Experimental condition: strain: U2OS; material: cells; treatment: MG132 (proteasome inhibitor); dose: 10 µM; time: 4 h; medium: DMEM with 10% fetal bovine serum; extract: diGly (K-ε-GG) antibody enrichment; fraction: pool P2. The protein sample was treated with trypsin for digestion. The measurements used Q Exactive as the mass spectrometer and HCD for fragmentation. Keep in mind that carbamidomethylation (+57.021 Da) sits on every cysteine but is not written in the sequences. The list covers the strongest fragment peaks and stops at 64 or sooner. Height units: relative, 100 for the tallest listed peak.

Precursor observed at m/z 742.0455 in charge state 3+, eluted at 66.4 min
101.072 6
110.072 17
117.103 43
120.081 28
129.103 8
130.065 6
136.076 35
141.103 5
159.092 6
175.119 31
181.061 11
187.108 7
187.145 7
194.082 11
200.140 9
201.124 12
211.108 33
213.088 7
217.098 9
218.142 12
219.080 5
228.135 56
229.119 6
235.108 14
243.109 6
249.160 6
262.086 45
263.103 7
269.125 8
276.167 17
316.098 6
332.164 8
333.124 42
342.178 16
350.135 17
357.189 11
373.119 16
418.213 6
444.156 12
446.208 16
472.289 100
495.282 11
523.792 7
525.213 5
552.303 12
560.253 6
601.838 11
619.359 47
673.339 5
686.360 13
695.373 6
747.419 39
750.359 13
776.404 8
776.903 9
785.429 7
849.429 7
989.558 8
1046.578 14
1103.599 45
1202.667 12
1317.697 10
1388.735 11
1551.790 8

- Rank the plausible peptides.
  VQNM[+15.9949]ALYADVGGK[+114.0429]QFPVTR, probability 99%

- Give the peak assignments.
  y1 175.119, y2 276.167, y4 472.289, y5 619.359, y6 747.419, y7 989.558, y7++ 495.282, y8 1046.578, y8++ 523.792, y9 1103.599, y9++ 552.303, y10 1202.667, y10++ 601.838, y11 1317.697, y12 1388.735, y13 1551.790, y13++ 776.404, b2 228.135, b3 342.178, b5 560.253, b6 673.339, y12-NH3++ 686.360, b2-NH3 211.108, a2 200.140, VT internal 201.124, M[+15.9949]A internal 219.080, YA internal 235.108, QN internal 243.109, NM[+15.9949] internal 262.086, M[+15.9949]AL internal 332.164, NM[+15.9949]A internal 333.124, YAD internal 350.135, GGK[+114.0429] internal 357.189, NM[+15.9949]AL internal 446.208, imm. Q 101.072, imm. F 120.081, imm. Y 136.076, y13++ M+1 776.903

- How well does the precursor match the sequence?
  The m/z calculates to 742.0442, so the error is +1.8 ppm.

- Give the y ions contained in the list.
  y1, y2, y4, y5, y6, y7, y8, y9, y10, y11, y12 and y13.

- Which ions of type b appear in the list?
  b2, b3, b5 and b6.